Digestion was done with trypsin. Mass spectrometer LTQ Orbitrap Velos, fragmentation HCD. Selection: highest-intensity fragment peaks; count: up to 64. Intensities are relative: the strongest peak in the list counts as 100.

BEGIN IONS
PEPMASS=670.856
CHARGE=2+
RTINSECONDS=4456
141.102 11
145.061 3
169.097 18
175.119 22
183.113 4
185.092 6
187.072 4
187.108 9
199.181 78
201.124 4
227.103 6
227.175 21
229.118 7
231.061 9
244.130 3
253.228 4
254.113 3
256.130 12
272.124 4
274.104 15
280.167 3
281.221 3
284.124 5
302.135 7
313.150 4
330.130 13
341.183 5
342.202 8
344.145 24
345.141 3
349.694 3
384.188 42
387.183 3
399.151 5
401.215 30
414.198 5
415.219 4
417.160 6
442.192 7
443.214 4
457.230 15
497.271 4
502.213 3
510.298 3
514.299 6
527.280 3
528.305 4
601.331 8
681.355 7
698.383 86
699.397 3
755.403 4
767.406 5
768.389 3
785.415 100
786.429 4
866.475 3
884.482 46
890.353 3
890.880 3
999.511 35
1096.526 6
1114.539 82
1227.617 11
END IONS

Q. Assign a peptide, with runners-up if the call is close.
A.
  LLDDVSPSLPER	0.99

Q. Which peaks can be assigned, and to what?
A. 175.119 -> y1, 401.215 -> y3, 514.299 -> y4, 601.331 -> y5, 698.383 -> y6, 349.694 -> y6²⁺, 785.415 -> y7, 884.482 -> y8, 999.511 -> y9, 1114.539 -> y10, 1227.617 -> y11, 227.175 -> b2, 342.202 -> b3, 457.230 -> b4, 384.188 -> y3-NH3, 497.271 -> y4-NH3, 681.355 -> y6-NH3, 341.183 -> y6-NH3²⁺, 767.406 -> y7-H2O, 768.389 -> y7-NH3, 866.475 -> y8-H2O, 1096.526 -> y10-H2O, 199.181 -> a2, 169.097 -> internal VS-H2O, 183.113 -> internal SL-H2O, 185.092 -> internal SP, 187.108 -> internal VS, 201.124 -> internal SL, 227.103 -> internal PE, 229.118 -> internal LD, 231.061 -> internal DD, 254.113 -> internal SPS-H2O, 272.124 -> internal SPS, 284.124 -> internal DVS-H2O, 302.135 -> internal DVS, 330.130 -> internal DDV, 344.145 -> internal LDD, 417.160 -> internal DDVS, 443.214 -> internal LDDV

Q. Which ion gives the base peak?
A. m/z 785.415, ion y7, the last 7 residues (SPSLPER), charge 1+.

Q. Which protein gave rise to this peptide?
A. Winged helix-turn-helix transcriptional regulator (FQA18_15905, A0A558G7F8), residues 144 to 155.

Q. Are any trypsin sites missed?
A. No missed cleavages.

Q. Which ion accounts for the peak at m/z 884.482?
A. That peak, m/z 884.482, is y8: the last 8 residues (VSPSLPER), charge 1+.